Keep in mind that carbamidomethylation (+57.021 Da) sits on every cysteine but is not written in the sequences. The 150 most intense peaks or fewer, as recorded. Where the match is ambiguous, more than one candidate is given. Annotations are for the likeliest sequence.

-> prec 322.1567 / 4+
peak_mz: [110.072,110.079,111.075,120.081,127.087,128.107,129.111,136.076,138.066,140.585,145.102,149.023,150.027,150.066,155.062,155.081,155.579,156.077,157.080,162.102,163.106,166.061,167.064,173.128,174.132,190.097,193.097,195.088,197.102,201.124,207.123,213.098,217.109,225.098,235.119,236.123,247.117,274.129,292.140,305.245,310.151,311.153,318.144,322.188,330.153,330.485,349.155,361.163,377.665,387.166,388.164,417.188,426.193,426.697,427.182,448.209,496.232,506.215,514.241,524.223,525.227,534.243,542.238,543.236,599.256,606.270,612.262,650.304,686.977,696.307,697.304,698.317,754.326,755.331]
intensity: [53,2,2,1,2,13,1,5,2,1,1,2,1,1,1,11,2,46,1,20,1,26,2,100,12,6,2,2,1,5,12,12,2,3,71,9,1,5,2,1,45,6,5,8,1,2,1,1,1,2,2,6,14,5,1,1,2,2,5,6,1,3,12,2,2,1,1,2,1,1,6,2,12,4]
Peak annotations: y1 = 156.077; y2 = 213.098; y3 = 310.151; y3++ = 155.579; y5 = 534.243; y6 = 697.304; y6++ = 349.155; y7 = 754.326; y7++ = 377.665; y8++ = 426.193; y9+++ = 330.153; b2 = 201.124; y1-H2O = 138.066; y2-H2O = 195.088; y3-H2O = 292.140; y8-H2O++ = 417.188; a2 = 173.128; internal PG-CO = 127.087; internal PG = 155.081; internal SH-CO = 197.102; internal PH-CO = 207.123; internal SH = 225.098; internal PH = 235.119; internal PGY = 318.144; internal YSH = 388.164; internal PGYSH = 542.238; immonium H = 110.072; immonium Y = 136.076; immonium H 13C = 111.075; y1 13C = 157.080; a2 13C = 174.132; internal PH 13C = 236.123; y3 13C = 311.153; y8++ 13C = 426.697; y7 13C = 755.331
ID: SIPHPGYSHPGH, 99%
Formula: C58H80N18O16
Calculated monoisotopic mass: 1284.6000 Da
Precursor error: -1.8 ppm
Observed mass: 1284.598 Da
Order taken from the database: S1-I2, S8-H9

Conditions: Sample: Homo sapiens. Fragmentation type: HCD.